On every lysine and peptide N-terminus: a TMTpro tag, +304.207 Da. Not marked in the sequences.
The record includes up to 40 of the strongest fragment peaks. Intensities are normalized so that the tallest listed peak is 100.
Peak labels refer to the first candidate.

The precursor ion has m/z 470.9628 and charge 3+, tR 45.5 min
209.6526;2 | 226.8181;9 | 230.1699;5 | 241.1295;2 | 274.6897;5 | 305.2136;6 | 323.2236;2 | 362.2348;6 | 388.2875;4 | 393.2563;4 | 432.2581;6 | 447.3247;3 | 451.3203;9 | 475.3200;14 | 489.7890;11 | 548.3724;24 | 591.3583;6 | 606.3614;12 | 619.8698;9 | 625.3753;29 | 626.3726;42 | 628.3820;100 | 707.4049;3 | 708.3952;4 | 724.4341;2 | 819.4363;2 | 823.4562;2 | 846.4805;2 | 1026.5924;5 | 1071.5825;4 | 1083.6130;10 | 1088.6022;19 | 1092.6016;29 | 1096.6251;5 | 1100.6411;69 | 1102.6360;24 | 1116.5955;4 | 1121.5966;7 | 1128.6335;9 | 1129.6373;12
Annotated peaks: 548.3724 is y2, 475.3200 is b2, 606.3614 is b3, 451.3203 is y1, 305.2136 is tag ion, 362.2348 is b1, 432.2581 is b5++, 274.6897 is y2++, 707.4049 is b4, 447.3247 is a2, 846.4805 is b5-NH3
Likeliest peptide: GLMTRPK
Confidence in the match: 99%
Modifications: only the fixed ones | Calculated monoisotopic mass: 1409.8674 Da | Error: -0.6 ppm | Share of listed intensity explained: 17% | Bond coverage: 6 of 6 | Residues whose order the peaks leave open: none

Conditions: Enzyme: trypsin. MS used: Orbitrap Fusion Lumos.